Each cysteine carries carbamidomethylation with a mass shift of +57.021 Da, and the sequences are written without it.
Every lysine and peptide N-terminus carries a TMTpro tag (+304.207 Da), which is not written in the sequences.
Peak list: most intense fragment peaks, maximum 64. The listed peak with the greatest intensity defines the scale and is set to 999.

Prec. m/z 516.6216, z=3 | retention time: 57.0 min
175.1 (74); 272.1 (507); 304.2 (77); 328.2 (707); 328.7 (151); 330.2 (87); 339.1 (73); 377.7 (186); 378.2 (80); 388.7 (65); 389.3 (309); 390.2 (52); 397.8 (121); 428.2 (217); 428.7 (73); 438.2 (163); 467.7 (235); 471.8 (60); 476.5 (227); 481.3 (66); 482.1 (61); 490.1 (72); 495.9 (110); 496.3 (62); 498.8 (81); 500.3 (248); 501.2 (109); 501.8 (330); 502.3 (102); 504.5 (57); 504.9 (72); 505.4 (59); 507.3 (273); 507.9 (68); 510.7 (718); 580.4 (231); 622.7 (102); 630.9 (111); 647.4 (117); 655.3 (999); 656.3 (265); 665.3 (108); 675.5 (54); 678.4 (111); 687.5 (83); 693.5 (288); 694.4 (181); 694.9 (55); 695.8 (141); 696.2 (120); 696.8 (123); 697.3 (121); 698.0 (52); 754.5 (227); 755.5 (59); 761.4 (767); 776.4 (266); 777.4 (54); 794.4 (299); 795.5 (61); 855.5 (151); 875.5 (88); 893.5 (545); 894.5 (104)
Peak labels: 175.1 -> y1 +R | 389.3 -> y3 +TL | 655.3 -> y5 +HE | 328.2 -> y5^2+ | 754.5 -> y6 +V | 377.7 -> y6^2+ | 855.5 -> y7 +T | 428.2 -> y7^2+ | 507.3 -> b2 +TT | 693.5 -> b3 +W | 794.4 -> b4 +T | 893.5 -> b5 +V | 580.4 -> b7^2+ +HE | 630.9 -> b8^2+ +T | 687.5 -> b9^2+ +L | 500.3 -> y4-H2O | 675.5 -> b3-H2O | 776.4 -> b4-H2O | 875.5 -> b5-H2O | 438.2 -> b5-H2O^2+ | 678.4 -> b9-H2O^2+ | 665.3 -> a3 | 510.7 -> p-H2O^3+ | 390.2 -> y3 isotope | 501.2 -> y4-H2O isotope | 656.3 -> y5 isotope | 755.5 -> y6 isotope | 777.4 -> b4-H2O isotope | 795.5 -> b4 isotope | 894.5 -> b5 isotope
Top candidate: TTWTVHETLR, 0.99
Elemental formula: C63[13C]7H111N17[15N]2O20
Monoisotopic mass: 1546.8428 Da
Precursor mass error: +0.1 ppm
Explained intensity: 61%
Cleavages seen: 7 of 9
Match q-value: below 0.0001
Protein match: (S)-ureidoglycine aminohydrolase cupin domain-containing protein (KY5_1902c, A0A291Q550)
Organism: Streptomyces formicae
Measured neutral mass: 1546.843 Da

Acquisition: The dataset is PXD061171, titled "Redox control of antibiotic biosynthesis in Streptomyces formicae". Source species: Streptomyces formicae. Sample details: material: whole-cell biomass; medium: SFM agar; time: 5 days growth. The digest was prepared with trypsin. Mass spectrometer: Orbitrap Eclipse. Fragmentation method: CID. Fragment tolerance: 0.5 m/z.